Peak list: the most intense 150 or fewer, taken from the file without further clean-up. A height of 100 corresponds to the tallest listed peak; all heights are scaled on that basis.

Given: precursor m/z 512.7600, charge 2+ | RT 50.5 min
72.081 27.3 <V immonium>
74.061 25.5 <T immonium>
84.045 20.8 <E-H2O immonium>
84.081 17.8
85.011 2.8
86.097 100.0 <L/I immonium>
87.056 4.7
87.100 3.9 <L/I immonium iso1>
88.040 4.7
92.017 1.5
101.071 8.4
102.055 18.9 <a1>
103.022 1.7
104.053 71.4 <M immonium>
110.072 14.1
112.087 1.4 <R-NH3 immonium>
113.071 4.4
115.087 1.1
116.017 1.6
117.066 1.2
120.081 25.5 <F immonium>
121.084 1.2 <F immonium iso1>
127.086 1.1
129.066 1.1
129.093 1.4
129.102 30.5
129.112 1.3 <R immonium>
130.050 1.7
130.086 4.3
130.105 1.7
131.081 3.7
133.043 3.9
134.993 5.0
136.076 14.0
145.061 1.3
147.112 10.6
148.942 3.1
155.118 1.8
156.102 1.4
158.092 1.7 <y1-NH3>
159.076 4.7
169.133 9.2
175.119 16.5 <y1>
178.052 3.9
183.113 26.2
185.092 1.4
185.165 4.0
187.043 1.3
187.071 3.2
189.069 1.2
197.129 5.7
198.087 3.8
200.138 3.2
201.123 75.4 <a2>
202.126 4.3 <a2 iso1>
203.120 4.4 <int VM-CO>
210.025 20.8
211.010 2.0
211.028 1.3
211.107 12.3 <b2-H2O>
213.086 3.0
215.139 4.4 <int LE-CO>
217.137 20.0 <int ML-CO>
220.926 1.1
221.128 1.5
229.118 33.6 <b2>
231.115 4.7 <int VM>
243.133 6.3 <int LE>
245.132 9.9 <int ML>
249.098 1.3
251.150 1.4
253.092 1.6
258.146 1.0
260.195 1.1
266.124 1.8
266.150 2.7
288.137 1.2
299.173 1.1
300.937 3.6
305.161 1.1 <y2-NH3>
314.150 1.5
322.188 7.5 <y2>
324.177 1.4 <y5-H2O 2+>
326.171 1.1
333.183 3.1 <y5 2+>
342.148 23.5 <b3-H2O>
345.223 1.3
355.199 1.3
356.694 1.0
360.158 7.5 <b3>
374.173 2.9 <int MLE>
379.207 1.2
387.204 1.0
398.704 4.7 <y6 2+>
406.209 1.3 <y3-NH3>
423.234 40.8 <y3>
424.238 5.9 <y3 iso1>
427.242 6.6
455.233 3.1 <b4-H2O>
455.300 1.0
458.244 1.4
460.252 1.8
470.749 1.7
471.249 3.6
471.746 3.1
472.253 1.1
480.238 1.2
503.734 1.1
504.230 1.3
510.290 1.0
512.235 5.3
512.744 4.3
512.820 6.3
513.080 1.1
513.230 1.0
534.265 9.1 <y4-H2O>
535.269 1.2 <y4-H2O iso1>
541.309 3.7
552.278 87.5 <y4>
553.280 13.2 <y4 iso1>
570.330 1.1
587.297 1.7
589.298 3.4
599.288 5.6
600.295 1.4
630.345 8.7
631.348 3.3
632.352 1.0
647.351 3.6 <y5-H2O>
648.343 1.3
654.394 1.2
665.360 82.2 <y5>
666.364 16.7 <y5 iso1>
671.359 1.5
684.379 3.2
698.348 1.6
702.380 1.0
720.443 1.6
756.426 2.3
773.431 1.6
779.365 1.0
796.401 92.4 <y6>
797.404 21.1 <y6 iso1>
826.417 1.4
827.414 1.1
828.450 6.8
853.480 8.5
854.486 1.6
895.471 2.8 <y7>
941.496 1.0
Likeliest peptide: EVMLETFR (confidence 0.99)
Modified residues: none | Monoisotopic mass: 1023.5059 Da | Error: -0.5 ppm | Share of listed intensity explained: 71% | Cleavages seen: 7 of 7 | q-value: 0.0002

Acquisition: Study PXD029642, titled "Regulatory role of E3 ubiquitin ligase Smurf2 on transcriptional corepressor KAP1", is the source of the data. Sample origin: Homo sapiens. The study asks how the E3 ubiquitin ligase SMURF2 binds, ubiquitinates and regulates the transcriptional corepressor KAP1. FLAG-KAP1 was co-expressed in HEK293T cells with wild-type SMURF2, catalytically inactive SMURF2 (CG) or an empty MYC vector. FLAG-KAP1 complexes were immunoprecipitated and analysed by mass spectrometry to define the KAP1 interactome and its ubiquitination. Protein cleavage by trypsin. These are HCD spectra acquired on Q Exactive.